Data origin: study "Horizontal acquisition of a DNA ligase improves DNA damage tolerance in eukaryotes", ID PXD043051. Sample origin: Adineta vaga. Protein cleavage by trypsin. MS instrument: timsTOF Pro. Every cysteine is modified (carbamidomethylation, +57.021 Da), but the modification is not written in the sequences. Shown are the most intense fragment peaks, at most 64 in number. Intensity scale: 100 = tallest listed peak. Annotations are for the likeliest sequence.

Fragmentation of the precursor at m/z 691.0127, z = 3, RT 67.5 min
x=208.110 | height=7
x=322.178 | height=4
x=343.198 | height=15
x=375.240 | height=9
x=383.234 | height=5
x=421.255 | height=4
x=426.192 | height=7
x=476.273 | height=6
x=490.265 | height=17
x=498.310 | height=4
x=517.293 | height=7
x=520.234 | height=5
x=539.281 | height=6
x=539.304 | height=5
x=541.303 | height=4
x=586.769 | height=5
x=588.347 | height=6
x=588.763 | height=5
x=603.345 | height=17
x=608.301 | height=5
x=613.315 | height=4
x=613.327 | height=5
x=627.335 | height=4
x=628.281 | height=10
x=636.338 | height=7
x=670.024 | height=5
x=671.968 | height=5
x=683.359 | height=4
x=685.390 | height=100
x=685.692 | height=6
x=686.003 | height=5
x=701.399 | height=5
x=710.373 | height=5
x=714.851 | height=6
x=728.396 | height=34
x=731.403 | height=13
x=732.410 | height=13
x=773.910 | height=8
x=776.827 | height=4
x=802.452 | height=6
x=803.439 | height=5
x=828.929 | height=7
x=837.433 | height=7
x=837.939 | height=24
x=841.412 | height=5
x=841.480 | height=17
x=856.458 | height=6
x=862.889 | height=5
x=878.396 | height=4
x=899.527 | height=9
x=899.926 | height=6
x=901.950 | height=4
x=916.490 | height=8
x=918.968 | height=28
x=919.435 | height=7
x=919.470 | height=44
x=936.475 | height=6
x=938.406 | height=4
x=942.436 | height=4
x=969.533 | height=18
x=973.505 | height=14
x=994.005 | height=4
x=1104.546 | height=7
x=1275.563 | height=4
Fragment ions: y6(2+) 343.20, y4 517.29, PALQE internal 539.28, b9(2+) 586.77, y11-17(2+) 627.34, b10-18(2+) 628.28, y6 685.39, y14-17(2+) 828.93, y14(2+) 837.43, y8 899.53, y15(2+) 918.97, y15(2+)+i 919.47, b7 938.41, y9-17 969.53
Likeliest peptide: SFYQFQHFSTIPALQEK
Assignment confidence: 0.90
Elemental formula: C98H139N23O27 | Calculated mass: 2070.0211 Da | Mass error: -2.3 ppm | Explained intensity: 41% | Backbone bonds with an ion: 6 of 16 | Observed mass: 2070.016 Da | Stretches of unproven order: S1-F2, Q4-H7, F8-S9, T10-I11, P12-A13, L14-K17